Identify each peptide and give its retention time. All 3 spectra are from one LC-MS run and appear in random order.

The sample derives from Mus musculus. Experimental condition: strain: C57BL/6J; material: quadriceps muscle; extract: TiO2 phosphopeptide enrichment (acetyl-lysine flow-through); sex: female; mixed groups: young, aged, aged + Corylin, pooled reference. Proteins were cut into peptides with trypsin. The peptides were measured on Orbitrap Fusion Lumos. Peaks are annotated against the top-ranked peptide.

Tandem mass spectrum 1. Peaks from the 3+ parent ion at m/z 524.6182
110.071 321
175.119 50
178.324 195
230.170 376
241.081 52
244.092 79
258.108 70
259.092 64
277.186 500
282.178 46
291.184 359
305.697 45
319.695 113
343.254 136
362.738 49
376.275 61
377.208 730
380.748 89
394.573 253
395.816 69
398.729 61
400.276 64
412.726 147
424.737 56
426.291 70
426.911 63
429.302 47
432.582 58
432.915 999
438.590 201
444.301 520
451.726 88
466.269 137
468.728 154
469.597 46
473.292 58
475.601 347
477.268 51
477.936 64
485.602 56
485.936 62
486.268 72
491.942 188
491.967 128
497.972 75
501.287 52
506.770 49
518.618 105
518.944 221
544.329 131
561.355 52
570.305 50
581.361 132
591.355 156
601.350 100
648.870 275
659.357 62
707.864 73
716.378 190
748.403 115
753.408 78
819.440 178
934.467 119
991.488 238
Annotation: 748.40 = y(4); 819.44 = y(5) +A; 934.47 = y(6) +D; 991.49 = y(7) +G; 343.25 = b(1) +[TMT6plex]-I; 444.30 = b(2) +T; 581.36 = b(3) +H; 291.18 = b(3)++; 319.70 = b(4)++ +G; 753.41 = b(5) +D; 377.21 = b(5)++; 412.73 = b(6)++ +A; 591.36 = b(7)++ +K[TMT6plex]; 648.87 = b(8)++ +D; 258.11 = y(2)-H2O; 259.09 = y(2)-NH3; 426.29 = b(2)-H2O; 282.18 = b(3)-H2O++; 518.62 = p-H2O+++; 518.94 = p-NH3+++; 244.09 = internal DQ; 429.30 = internal AK[TMT6plex]; 473.29 = internal K[TMT6plex]D; 544.33 = internal DAK[TMT6plex]; 601.35 = internal K[TMT6plex]DQ; 659.36 = internal DAK[TMT6plex]D; 110.07 = immonium H; 230.17 = whole tag
Candidate: [TMT6plex]-ITHGDAK[TMT6plex]DQE [99%]
Recorded at 20.4 min

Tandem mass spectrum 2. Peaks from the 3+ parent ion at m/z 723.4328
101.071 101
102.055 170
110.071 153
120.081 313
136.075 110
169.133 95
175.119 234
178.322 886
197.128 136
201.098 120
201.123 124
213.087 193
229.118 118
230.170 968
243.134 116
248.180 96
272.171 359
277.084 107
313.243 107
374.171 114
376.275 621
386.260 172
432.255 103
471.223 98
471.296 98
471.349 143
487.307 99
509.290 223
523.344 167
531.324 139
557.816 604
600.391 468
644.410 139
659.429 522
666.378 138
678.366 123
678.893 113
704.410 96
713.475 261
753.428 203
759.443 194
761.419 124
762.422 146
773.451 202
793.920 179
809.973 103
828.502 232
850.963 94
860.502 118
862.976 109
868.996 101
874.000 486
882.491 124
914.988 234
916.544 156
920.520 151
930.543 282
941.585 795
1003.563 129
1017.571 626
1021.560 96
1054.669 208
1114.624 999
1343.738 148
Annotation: 175.12 = y(1) +R; 432.26 = y(4) +TGV; 531.32 = y(5) +V; 644.41 = y(6) +I; 773.45 = y(7) +E; 920.52 = y(8) +F; 1017.57 = y(9) +P; 509.29 = y(9)++; 1114.62 = y(10) +P; 557.82 = y(10)++; 471.35 = b(2) +LK[TMT6plex]; 600.39 = b(3) +E; 713.48 = b(4) +L; 941.59 = b(6) +ID; 471.30 = b(6)++; 1054.67 = b(7) +L; 860.50 = b(13)-NH3++; 374.17 = internal PFE; 471.22 = internal PPFE; 102.06 = immonium E; 120.08 = immonium F; 230.17 = whole tag
Candidate: LK[TMT6plex]ELIDLPPFEIVTGVR [98%]
Recorded at 78.7 min

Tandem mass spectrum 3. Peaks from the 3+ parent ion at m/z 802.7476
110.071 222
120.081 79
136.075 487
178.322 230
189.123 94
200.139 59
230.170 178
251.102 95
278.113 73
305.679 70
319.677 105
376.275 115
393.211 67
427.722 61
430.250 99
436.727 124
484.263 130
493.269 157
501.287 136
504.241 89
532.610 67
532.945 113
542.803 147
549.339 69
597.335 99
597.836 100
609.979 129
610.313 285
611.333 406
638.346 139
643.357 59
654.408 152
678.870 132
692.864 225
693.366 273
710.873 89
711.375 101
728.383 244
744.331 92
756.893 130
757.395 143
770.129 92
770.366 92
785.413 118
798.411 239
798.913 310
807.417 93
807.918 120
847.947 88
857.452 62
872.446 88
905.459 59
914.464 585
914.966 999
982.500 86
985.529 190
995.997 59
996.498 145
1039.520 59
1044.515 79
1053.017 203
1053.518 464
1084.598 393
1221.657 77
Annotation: 189.12 = y(2) +IG; 1053.52 = y(19)++; 430.25 = b(2) +[TMT6plex]-AE; 501.29 = b(3) +A; 638.35 = b(4) +H; 319.68 = b(4)++; 785.41 = b(5) +F; 393.21 = b(5)++; 872.45 = b(6) +S; 436.73 = b(6)++; 985.53 = b(7) +L; 493.27 = b(7)++; 1084.60 = b(8) +V; 542.80 = b(8)++; 1221.66 = b(9) +H; 611.33 = b(9)++; 692.86 = b(10)++ +Y; 728.38 = b(11)++ +A; 756.89 = b(12)++ +G; 807.42 = b(13)++ +T; 914.46 = b(15)++ +VD; 996.00 = b(16)++ +Y; 1053.02 = b(17)++ +N; 427.72 = b(6)-H2O++; 484.26 = b(7)-H2O++; 798.41 = b(13)-H2O++; 847.95 = b(14)-H2O++; 905.46 = b(15)-H2O++; 278.11 = internal YN; 110.07 = immonium H; 120.08 = immonium F; 136.08 = immonium Y; 230.17 = whole tag; 693.37 = b(10)++ isotope; 757.40 = b(12)++ isotope; 798.91 = b(13)-H2O++ isotope; 807.92 = b(13)++ isotope; 914.97 = b(15)++ isotope
Candidate: [TMT6plex]-AEAHFSLVHYAGTVDYNIIG [99%]
Recorded at 67.7 min